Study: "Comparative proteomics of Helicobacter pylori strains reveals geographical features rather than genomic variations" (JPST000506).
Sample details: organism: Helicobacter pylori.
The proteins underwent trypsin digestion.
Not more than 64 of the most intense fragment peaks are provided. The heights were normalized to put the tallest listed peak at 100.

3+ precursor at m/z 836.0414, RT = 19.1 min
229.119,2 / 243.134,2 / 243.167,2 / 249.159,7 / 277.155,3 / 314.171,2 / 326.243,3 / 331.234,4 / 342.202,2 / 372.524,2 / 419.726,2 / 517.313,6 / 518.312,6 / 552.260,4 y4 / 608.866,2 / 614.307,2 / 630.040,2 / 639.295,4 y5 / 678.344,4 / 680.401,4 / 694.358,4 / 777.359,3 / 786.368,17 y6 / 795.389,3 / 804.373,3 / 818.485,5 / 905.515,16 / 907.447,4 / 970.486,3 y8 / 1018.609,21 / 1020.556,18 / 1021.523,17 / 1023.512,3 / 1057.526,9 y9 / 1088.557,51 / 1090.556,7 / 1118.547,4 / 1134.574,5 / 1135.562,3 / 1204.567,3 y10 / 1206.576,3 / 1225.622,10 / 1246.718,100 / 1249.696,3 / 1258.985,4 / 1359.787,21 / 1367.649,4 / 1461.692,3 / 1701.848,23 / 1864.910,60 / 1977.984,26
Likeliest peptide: DNTPGC[Carbamidomethyl]TLEAQDFSALFSEFEK (0.90)
Molecular formula: C109H160N26O40S
Mass error: +0.7 ppm
Backbone bonds with an ion: 6 of 21
Observed mass: 2505.102 Da
Probably co-isolated: LIVLNHQSLLDIIYLEAYHPSNIC[Carbamidomethyl]WIAK, 4+, precursor 834.95. Ions: b3 at 326.243, y3 at 331.234, y4 at 517.313, b7 at 818.485, b8 at 905.515, y9 at 1088.557, b11 at 1246.718, b12 at 1359.787, y15 at 1864.910, y16 at 1977.984